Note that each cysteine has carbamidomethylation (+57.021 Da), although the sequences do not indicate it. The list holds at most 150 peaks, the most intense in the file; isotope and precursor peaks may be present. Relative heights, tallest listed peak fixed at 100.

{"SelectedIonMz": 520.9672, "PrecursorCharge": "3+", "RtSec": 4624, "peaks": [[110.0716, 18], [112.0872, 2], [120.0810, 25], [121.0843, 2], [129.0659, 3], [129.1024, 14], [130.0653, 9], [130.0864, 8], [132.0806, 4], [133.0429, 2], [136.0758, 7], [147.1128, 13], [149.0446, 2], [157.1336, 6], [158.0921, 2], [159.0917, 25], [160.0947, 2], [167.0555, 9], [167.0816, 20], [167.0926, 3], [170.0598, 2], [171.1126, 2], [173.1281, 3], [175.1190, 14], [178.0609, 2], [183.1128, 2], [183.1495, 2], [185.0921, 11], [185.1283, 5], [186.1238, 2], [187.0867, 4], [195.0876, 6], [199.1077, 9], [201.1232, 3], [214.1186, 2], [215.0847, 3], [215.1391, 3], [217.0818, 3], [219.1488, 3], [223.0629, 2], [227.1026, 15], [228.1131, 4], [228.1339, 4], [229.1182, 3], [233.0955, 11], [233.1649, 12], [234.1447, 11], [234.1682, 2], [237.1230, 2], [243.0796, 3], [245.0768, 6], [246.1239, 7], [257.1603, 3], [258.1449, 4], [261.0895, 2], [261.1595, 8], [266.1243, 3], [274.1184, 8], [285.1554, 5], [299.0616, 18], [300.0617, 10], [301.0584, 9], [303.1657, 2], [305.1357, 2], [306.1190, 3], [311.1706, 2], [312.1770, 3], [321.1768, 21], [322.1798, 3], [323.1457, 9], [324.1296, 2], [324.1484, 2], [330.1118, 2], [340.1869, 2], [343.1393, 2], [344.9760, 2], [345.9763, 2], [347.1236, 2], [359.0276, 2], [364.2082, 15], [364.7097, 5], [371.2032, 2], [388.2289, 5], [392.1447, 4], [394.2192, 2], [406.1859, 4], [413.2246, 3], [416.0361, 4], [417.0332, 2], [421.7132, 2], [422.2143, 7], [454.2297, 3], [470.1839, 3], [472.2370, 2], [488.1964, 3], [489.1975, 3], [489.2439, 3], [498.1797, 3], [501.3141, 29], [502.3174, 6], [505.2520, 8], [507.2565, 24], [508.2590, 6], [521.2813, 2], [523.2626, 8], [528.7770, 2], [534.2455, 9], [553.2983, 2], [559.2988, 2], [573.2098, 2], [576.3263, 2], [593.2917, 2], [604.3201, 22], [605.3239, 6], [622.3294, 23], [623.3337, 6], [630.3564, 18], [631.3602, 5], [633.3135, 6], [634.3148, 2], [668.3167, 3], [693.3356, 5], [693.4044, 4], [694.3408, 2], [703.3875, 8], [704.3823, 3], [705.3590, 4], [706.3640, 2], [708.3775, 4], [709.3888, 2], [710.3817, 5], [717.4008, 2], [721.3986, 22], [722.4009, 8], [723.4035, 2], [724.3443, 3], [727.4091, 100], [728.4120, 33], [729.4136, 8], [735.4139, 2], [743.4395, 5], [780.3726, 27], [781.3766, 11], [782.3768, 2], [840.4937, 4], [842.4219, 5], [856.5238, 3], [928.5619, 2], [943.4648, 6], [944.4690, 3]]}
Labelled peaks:
* 175.1190 = y(1)
* 388.2289 = y(3)
* 501.3141 = y(4)
* 630.3564 = y(5)
* 727.4091 = y(6)
* 364.2082 = y(6)^2
* 840.4937 = y(7)
* 195.0876 = b(2)
* 323.1457 = b(3)
* 422.2143 = b(4)
* 523.2626 = b(5)
* 622.3294 = b(6)
* 721.3986 = b(7)
* 158.0921 = y(1)-NH3
* 257.1603 = y(2)-NH3
* 371.2032 = y(3)-NH3
* 710.3817 = y(6)-NH3
* 305.1357 = b(3)-H2O
* 306.1190 = b(3)-NH3
* 505.2520 = b(5)-H2O
* 604.3201 = b(6)-H2O
* 703.3875 = b(7)-H2O
* 167.0926 = a(2)
* 394.2192 = a(4)
* 693.4044 = a(7)
* 173.1281 = int. VT-CO
* 183.1128 = int. VT-H2O
* 186.1238 = int. NV-CO
* 199.1077 = int. PE-CO
* 201.1232 = int. VT
* 214.1186 = int. NV
* 227.1026 = int. PE
* 228.1339 = int. QV
* 266.1243 = int. HQ
* 340.1869 = int. IPE
* 454.2297 = int. PEIN
* 553.2983 = int. PEINV
* 110.0716 = Imm-H
* 112.0872 = Imm-R-NH3
* 324.1484 = b(3)+i
* 364.7097 = y(6)^2+i
* 502.3174 = y(4)+i
* 605.3239 = b(6)-H2O+i
* 623.3337 = b(6)+i
* 631.3602 = y(5)+i
* 722.4009 = b(7)+i
* 723.4035 = b(7)+2i
* 728.4120 = y(6)+i
* 729.4136 = y(6)+2i
Hits:
* GHQVTVVIPEINVR [99%]
PTMs: none; Calculated mass: 1559.8784 Da; Error: +0.9 ppm; Share of listed intensity explained: 46%; Bonds covered: 11 of 13; Taxon: Dicentrarchus labrax; Measured neutral mass: 1559.880 Da; Order not shown by the fragments: G1-H2, N12-V13

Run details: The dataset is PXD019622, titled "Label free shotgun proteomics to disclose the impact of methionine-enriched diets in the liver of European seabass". Biological source: Dicentrarchus labrax. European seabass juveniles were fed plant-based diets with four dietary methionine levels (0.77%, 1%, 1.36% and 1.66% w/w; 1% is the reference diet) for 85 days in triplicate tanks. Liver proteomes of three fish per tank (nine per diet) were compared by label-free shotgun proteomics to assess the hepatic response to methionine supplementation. Peptides were produced with trypsin as the protease. Analysis was carried out on Q Exactive.